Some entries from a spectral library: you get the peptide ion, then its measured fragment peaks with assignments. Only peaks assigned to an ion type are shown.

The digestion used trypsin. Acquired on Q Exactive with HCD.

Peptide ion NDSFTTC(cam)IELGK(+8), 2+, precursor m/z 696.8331
102.056 25 immonium E
120.081 100 immonium F
137.117 54 y1-H2O
155.127 19 y1
202.082 24 a2
212.066 16 b2-H2O
212.148 22 y2
230.078 49 b2
299.099 18 b3-H2O
317.108 15 b3
325.231 16 y3
828.436 24 y7
929.493 19 y8
Certainty: confident